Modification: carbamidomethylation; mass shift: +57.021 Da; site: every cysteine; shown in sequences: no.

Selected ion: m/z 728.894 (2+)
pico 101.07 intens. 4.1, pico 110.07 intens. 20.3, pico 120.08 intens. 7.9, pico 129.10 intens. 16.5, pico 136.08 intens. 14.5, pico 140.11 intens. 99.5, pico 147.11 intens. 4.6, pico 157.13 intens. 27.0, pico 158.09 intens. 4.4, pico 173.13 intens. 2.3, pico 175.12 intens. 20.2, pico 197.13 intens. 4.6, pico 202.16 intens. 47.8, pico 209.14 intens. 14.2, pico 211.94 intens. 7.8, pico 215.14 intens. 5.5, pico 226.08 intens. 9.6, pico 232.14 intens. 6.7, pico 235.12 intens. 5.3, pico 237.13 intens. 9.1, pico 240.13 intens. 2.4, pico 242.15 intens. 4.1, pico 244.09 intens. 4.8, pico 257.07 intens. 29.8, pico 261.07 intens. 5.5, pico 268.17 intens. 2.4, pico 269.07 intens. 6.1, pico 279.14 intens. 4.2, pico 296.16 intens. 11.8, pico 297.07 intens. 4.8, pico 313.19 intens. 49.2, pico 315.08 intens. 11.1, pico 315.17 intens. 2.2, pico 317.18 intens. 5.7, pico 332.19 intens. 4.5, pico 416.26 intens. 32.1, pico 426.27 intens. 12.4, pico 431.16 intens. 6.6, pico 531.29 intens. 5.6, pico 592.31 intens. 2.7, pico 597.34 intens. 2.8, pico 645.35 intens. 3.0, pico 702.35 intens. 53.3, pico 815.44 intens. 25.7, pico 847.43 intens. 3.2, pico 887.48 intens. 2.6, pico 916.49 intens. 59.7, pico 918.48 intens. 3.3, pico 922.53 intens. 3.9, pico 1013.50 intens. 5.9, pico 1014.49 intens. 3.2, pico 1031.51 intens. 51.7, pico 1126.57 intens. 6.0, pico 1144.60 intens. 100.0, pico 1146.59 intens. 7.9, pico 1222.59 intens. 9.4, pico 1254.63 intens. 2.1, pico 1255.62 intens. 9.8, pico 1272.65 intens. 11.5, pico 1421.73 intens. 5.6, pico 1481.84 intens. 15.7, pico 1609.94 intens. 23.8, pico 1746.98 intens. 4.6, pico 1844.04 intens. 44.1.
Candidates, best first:
  K(+56.03)QLDTLGNDK(+56.03)GR (fairly high, 90%)
PTMs: propionylation on K1 and propionylation on K10; Molecular formula: C61H105N19O22; Calculated monoisotopic mass: 1455.7682 Da; Intensity explained: 51%; Bond coverage: 10 of 11; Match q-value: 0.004; Precursor neutral mass: 1455.773 Da; Residues the ladder does not order: G7-N8
Fragment matches: 1144.60 is y10, 916.49 is y8, 702.35 is y6, 1031.51 is y9, 313.19 is b2, 416.26 is y3, 157.13 is a1, 815.44 is y7, 175.12 is y1, 426.27 is b3, 296.16 is b2-NH3, 1272.65 is y11, 1255.62 is y11-NH3, 232.14 is y2, 1013.50 is y9-H2O, 531.29 is y4, 215.14 is internal-TL, 197.13 is internal-TL-H2O, 158.09 is y1-NH3, 101.07 is imm(Q), 242.15 is internal-QL, 1014.49 is y9-NH3

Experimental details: Digested with trypsin. Which instrument? Q Exactive HF.